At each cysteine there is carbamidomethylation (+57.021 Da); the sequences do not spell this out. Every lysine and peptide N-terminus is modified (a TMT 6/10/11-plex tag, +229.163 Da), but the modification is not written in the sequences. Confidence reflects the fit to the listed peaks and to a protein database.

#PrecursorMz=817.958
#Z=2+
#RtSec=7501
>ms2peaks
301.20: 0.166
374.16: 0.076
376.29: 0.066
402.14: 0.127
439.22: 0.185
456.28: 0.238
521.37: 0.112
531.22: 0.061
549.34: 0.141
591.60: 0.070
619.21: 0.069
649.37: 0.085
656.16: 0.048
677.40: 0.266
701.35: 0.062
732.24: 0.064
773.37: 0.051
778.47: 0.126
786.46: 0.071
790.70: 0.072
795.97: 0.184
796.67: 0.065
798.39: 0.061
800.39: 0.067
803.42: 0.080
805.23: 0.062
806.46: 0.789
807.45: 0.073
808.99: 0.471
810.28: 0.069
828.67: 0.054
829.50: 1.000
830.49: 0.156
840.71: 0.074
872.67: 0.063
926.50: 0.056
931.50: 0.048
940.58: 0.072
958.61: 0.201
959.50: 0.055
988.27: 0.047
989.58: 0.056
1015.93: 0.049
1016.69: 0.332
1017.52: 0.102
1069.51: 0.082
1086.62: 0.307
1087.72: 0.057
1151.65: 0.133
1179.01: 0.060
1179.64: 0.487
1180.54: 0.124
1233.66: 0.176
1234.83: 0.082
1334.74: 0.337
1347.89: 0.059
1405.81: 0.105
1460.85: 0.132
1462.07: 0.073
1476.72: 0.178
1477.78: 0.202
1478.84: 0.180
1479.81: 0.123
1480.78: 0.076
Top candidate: ATFQEPLYPALR (confidence 0.99)
Mods: only the fixed ones
Chemical formula: C74[13C]4H120N17[15N]O20
Calculated monoisotopic mass: 1633.9031 Da
Matched intensity: 72%
Protein: Tripartite motif-containing protein 14 (TRIM14, Q14142)
Protein positions: 419-430
Peak labels: [(456.28, "y(4)"), (829.50, "y(7)"), (958.61, "y(8)"), (1086.62, "y(9)"), (1233.66, "y(10)"), (1334.74, "y(11)"), (301.20, "b(1)"), (402.14, "b(2)"), (549.34, "b(3)"), (677.40, "b(4)"), (806.46, "b(5)"), (1016.69, "b(7)"), (1179.64, "b(8)"), (1460.85, "b(11)"), (439.22, "y(4)-NH3"), (940.58, "y(8)-H2O"), (1069.51, "y(9)-NH3"), (531.22, "b(3)-H2O"), (374.16, "a(2)"), (521.37, "a(3)"), (649.37, "a(4)"), (778.47, "a(5)"), (1151.65, "a(8)"), (808.99, "parent-H2O++"), (807.45, "b(5) M+1"), (830.49, "y(7) M+1"), (959.50, "y(8) M+1"), (1017.52, "b(7) M+1"), (1087.72, "y(9) M+1"), (1180.54, "b(8) M+1"), (1234.83, "y(10) M+1")]

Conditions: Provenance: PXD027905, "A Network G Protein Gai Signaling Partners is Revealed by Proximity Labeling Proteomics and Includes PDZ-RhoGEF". The sample analysed here came from Homo sapiens. Cleavage enzyme: trypsin. MS instrument: Orbitrap Fusion | fragmentation: CID. Fragment masses are of low resolution, good to about 0.5 m/z.